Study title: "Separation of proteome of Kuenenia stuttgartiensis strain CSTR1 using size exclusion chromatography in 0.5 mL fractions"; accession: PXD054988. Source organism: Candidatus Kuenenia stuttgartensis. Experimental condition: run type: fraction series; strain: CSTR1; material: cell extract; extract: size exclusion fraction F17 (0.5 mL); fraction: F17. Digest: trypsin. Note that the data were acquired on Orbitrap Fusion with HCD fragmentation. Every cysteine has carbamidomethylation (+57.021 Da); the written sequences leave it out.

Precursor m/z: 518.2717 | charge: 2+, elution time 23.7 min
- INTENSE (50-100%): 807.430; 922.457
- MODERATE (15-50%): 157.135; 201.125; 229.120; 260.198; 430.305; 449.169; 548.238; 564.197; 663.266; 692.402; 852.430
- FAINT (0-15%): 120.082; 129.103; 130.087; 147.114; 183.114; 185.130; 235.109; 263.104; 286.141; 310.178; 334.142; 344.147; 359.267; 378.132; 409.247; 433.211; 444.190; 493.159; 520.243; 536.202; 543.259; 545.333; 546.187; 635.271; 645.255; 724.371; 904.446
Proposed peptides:
* IDDFDAVIK 0.99
Molecular formula: C47H74N10O16 | Calculated mass: 1034.5284 Da | Precursor mass error: +0.4 ppm | Explained intensity: 69% | Cleavages seen: 8 of 8 | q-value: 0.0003 | Species: Kuenenia stuttgartiensis | Neutral mass: 1034.529 Da | Cleavage: one end was not made by the enzyme | Order not fixed by the main ion series: none
Ions assigned:
m/z 120.08: F immonium
m/z 129.10: y1-H2O
m/z 130.09: y1-NH3
m/z 147.11: y1
m/z 201.13: a2
m/z 229.12: b2
m/z 235.11: int(DF-CO)
m/z 260.20: y2
m/z 263.10: int(DF)
m/z 286.14: int(DAV)
m/z 334.14: int(FDA)
m/z 344.15: b3
m/z 359.27: y3
m/z 378.13: int(DDF)
m/z 430.31: y4
m/z 433.21: int(FDAV)
m/z 449.17: int(DFDA)
m/z 493.16: int(DDFD)
m/z 545.33: y5
m/z 692.40: y6
m/z 807.43: y7
m/z 904.45: y8-H2O
m/z 922.46: y8